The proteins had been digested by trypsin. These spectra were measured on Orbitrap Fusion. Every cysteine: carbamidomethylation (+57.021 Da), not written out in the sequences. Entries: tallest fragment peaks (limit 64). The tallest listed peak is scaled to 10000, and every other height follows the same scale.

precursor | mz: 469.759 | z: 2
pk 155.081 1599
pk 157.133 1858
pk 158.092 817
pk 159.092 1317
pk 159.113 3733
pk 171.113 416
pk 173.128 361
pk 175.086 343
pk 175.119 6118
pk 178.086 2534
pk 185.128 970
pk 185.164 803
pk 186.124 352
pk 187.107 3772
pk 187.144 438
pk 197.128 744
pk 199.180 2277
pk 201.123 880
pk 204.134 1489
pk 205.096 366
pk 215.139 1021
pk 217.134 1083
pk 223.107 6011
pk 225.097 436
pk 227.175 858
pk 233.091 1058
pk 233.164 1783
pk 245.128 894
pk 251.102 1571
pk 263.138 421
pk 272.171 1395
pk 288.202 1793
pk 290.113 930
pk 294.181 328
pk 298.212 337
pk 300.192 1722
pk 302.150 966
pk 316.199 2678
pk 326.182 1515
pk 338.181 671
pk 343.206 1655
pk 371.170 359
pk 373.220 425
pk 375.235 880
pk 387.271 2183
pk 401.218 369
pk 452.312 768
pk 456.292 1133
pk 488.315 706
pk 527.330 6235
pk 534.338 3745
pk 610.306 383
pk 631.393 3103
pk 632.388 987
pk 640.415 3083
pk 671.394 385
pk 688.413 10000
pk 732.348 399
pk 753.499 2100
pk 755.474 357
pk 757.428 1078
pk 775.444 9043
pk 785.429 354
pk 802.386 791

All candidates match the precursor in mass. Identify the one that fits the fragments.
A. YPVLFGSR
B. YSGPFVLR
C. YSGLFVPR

YSGPFVLR (B).

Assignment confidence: 0.99
Annotated peaks: y6+ at 688.413 | y7+ at 775.444 | y1+ at 175.119 | a2+ at 223.107 | y4+ at 534.338 | y5+ at 631.393 | y5++ at 316.199 | y3+ at 387.271 | y2+ at 288.202 | internal GP at 155.081 | b2+ at 251.102 | internal PF-CO at 217.134 | y7-H2O+ at 757.428 | b2-H2O+ at 233.091 | internal GPF at 302.150 | b3-H2O+ at 290.113 | internal PF at 245.128 | y1-NH3+ at 158.092 | internal GPFV at 401.218
Likely also present: SVLIAIPAR, charge 2, m/z 470.30; its peaks: b2+ at 187.107 | b3+ at 300.192 | y3+ at 343.206 | y4+ at 456.292 | y5+ at 527.330 | y6+ at 640.415 | y7+ at 753.499